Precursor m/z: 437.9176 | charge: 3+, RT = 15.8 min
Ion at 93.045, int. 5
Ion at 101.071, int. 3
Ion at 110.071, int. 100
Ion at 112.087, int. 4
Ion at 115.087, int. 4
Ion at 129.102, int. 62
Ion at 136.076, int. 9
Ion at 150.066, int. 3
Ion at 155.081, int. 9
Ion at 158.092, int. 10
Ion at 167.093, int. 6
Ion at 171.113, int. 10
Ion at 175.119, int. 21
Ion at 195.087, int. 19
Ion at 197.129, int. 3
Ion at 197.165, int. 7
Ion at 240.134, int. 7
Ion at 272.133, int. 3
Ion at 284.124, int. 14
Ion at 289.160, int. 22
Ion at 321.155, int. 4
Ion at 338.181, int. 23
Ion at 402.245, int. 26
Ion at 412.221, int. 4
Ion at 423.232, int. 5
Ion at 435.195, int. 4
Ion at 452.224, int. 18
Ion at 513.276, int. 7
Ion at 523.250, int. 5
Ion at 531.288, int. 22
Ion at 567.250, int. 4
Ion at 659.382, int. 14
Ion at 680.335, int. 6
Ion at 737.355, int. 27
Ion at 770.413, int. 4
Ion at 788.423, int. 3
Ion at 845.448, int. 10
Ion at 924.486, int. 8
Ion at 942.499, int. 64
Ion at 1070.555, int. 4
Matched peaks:
112.087  immonium R-NH3
158.092  y1-NH3
175.119  y1
272.133  y3-NH3
284.124  int. PGE
289.160  y3
402.245  y4
412.221  int. PGEK
513.276  y5-H2O
531.288  y5
659.382  y6
770.413  y7-H2O
788.423  y7
845.448  y8
924.486  y9-H2O
942.499  y9
1070.555  y11
Best match: KLGAPGEKELGGR
ID confidence: firm, 99%
Modified residues: none; Molecular formula: C56H98N18O18; Monoisotopic mass: 1310.7306 Da; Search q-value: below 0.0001; Species: Priestia megaterium; Observed mass: 1310.731 Da; Order not fixed by the main ion series: K1-L2, G3-A4

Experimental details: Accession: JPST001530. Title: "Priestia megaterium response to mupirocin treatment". Organism of origin: Priestia megaterium NBRC 15308 = ATCC 14581. The sample: strain: NBRC 15308 (ATCC 14581). Protease for the digest: trypsin. MS/MS acquired on Q Exactive.